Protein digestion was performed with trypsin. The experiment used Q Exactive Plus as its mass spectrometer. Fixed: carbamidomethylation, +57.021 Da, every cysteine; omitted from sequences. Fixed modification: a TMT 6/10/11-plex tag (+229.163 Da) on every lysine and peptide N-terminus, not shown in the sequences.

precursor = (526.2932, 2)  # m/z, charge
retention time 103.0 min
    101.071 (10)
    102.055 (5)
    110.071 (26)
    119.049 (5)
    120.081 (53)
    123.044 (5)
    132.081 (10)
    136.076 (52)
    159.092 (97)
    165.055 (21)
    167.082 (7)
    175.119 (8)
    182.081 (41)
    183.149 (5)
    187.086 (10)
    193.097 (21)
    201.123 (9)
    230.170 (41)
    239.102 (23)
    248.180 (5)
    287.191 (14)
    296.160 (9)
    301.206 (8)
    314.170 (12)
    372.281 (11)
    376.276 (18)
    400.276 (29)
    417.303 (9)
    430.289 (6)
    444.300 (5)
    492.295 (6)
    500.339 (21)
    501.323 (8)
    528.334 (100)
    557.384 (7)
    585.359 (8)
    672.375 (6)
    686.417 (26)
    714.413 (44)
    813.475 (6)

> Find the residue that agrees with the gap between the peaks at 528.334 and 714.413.
Observed 186.079, residue mass 186.079, matched to tryptophan (W).

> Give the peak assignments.
182.081  y1
239.102  y2
287.191  b1
400.276  b2
528.334  b3
714.413  b4
813.475  b5
372.281  a2
500.339  a3
686.417  a4
101.071  imm. Q
136.076  imm. Y
159.092  imm. W
230.170  tag ion

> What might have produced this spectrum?
GLQWVGY, probability 99%

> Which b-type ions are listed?
b1, b2, b3, b4 and b5.

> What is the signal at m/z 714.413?
The peak at m/z 714.413 is b4: the first 4 residues (GLQW), charge 1+.

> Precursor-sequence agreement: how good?
m/z calculated: 526.2923. Resulting error: +1.6 ppm.